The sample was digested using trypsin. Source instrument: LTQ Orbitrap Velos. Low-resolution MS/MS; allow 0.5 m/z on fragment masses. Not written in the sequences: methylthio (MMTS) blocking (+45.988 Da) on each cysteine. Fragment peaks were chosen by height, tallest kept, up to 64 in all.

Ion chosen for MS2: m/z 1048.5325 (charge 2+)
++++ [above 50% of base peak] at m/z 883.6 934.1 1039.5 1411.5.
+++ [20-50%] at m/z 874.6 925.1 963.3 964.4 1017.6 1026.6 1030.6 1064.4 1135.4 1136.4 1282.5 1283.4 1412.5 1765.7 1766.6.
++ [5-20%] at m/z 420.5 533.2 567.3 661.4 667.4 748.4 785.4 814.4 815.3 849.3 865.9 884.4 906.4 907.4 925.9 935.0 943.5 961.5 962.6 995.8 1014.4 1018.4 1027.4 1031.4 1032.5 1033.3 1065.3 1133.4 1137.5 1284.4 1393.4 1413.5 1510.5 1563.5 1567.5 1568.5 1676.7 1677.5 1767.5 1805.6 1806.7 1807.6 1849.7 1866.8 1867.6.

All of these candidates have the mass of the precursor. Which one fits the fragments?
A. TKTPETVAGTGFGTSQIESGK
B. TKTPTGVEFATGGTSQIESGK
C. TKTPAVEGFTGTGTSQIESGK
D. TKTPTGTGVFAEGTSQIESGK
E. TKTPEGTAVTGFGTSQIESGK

Answer: B, TKTPTGVEFATGGTSQIESGK. Looking at matched b and y ions, we get 13 for A, 25 for B, 15 for C, 15 for D and 13 for E.

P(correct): 99%
Ions assigned: 533.2 -> y_5; 748.4 -> y_7; 849.3 -> y_8; 906.4 -> y_9; 963.3 -> y_10; 1064.4 -> y_11; 1135.4 -> y_12; 1282.5 -> y_13; 1411.5 -> y_14; 1510.5 -> y_15; 1765.7 -> y_18; 883.6 -> y_18++; 1866.8 -> y_19; 934.1 -> y_19++; 814.4 -> b_8; 961.5 -> b_9; 1032.5 -> b_10; 1133.4 -> b_11; 567.3 -> b_11++; 1563.5 -> b_16; 1676.7 -> b_17; 1849.7 -> y_19-NH3; 925.1 -> y_19-H2O++; 943.5 -> b_9-H2O; 1014.4 -> b_10-H2O; 1039.5 -> parent-H2O++; 815.3 -> b_8 isotope; 907.4 -> y_9 isotope; 964.4 -> y_10 isotope; 1033.3 -> b_10 isotope; 1065.3 -> y_11 isotope; 1136.4 -> y_12 isotope; 1283.4 -> y_13 isotope; 1412.5 -> y_14 isotope; 1677.5 -> b_17 isotope; 1766.6 -> y_18 isotope